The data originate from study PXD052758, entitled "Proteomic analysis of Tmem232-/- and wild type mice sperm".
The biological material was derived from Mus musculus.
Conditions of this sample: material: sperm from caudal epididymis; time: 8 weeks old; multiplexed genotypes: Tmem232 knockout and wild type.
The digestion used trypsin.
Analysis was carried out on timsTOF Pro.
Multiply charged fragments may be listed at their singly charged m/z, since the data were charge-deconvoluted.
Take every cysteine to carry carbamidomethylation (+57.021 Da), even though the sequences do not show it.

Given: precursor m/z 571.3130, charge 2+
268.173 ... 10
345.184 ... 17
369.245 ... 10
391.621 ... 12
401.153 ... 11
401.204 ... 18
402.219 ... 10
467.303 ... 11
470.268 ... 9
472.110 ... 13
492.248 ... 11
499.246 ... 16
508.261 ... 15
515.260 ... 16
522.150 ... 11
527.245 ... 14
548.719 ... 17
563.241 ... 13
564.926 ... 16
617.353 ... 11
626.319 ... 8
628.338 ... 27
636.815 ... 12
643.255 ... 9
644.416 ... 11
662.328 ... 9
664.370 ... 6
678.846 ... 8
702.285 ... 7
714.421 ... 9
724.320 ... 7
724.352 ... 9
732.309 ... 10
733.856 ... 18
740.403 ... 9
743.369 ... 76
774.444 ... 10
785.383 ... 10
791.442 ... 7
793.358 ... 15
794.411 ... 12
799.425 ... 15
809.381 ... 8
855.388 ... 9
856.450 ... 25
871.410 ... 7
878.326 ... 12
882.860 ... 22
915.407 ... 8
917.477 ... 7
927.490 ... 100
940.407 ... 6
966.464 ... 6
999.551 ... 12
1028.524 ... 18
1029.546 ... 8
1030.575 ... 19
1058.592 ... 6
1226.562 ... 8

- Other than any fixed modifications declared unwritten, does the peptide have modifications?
  The answer is no.

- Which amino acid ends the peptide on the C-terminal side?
  Residue: arginine (R).

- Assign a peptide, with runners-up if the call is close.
  ITALDLNPER, probability 0.99

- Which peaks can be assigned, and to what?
  515.260 (y4) | 628.338 (y5) | 743.369 (y6) | 856.450 (y7) | 927.490 (y8) | 1028.524 (y9) | 401.204 (internal TALD)

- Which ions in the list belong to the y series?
  y4, y5, y6, y7, y8 and y9.

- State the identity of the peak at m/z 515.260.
  Assignment for m/z 515.260: y4, i.e. the last 4 residues (NPER), charge 1+.

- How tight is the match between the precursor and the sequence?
  -2.1 ppm, based on a calculated m/z of 571.3142.